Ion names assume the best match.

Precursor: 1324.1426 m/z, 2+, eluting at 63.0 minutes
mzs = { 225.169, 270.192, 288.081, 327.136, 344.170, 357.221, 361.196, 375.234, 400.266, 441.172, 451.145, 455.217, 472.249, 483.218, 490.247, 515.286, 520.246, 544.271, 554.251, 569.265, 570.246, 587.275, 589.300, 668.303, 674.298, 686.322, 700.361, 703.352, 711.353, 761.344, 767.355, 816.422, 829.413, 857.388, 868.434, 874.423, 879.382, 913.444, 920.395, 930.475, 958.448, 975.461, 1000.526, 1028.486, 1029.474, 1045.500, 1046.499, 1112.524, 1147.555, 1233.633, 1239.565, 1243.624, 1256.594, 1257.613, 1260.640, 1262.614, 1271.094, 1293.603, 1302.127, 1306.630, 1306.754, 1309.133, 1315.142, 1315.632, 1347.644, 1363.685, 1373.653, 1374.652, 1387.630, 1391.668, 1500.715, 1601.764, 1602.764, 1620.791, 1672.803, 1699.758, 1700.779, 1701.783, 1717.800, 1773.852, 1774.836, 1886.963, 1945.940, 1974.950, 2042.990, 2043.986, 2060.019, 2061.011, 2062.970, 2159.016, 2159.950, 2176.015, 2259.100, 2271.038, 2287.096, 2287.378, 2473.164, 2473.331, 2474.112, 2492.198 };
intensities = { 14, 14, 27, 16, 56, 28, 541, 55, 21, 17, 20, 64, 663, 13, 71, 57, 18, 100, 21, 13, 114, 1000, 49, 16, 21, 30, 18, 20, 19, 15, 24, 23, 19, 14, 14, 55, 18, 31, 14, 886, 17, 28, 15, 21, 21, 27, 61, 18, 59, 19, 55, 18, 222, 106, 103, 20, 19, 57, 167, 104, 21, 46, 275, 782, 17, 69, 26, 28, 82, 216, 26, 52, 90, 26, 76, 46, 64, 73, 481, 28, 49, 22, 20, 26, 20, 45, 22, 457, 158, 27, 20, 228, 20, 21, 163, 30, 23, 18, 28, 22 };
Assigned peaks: b5 at 587.275, y7 at 930.475, p-NH3(2+) at 1315.632, b4 at 472.249, y2 at 361.196, b16 at 1717.800, y18 at 2061.011, p-H2O(2+) at 1315.142, y19 at 2176.015, y10 at 1256.594, b13 at 1391.668, b21 at 2287.096, b5-NH3 at 570.246, b12 at 1260.640, b15 at 1602.764, y11 at 1387.630, y14 at 1672.803, b16-NH3 13C at 1701.783, y3 at 490.247, a13 at 1363.685, b4-NH3 at 455.217, b16-NH3 at 1700.779, b10 at 1046.499, b11 at 1147.555, y2-NH3 at 344.170, y10-NH3 at 1239.565, b8 at 874.423, y13 at 1601.764, y4 at 589.300, b16-H2O at 1699.758, y18-NH3 at 2043.986, y7-NH3 at 913.444, y5-NH3 at 686.322, y22-NH3 at 2474.112, b13-NH3 at 1374.652, b9 at 975.461, y15 at 1773.852, b3 at 357.221, y8 at 1045.500, y19-NH3 at 2159.016, b13-H2O at 1373.653, y12 at 1500.715, b22 at 2473.164, y6 at 816.422, y16 at 1886.963, b6 at 674.298, internal PNDNL at 554.251, b10-NH3 at 1029.474, b10-H2O at 1028.486, y18-H2O at 2042.990, y5 at 703.352, b12-NH3 at 1243.624, internal PNDN at 441.172, b9-NH3 at 958.448, b7 at 761.344, b8-NH3 at 857.388, b2 at 270.192, b5-H2O at 569.265
Interpretation: RLSDDSSLTATLMPNDNLNVEWR [confident, 99%]
Error: -0.0 ppm
Matched intensity: 84%
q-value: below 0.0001
Precursor neutral mass: 2646.271 Da

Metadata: organism=Phaeodactylum tricornutum. Recorded for this sample: material: cells. Proteolytic enzyme: trypsin. Instrument: Q Exactive Plus.